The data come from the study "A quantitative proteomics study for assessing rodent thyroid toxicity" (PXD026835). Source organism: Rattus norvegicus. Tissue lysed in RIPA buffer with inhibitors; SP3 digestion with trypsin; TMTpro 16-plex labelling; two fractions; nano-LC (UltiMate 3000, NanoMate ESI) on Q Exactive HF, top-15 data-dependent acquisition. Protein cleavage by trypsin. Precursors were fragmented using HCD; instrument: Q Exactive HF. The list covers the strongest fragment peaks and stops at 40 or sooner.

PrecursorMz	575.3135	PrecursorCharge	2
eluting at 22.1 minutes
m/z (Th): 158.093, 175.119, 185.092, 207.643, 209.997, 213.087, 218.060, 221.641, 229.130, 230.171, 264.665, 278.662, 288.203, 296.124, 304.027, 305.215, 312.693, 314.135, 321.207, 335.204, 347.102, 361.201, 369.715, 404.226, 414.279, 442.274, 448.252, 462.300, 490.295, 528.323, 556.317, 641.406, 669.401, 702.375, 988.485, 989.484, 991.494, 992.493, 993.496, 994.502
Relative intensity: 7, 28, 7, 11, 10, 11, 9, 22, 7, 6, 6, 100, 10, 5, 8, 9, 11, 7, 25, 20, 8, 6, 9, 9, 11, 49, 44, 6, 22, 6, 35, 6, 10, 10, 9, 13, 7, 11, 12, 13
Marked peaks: 175.12: y1+ +R; 448.25: y4+ +TTA; 490.30: b3+ +(+304.21)-GGA; 702.38: b5+ +PD; 158.09: y1-NH3+; 229.13: y2-NH3+; 462.30: a3+; 296.12: int(PDT-H2O); 314.14: int(PDT); 305.22: cleaved tag
Top hit: (+304.21)-GGAPDTTAR
ID confidence: 55%
Observed mass: 1148.612 Da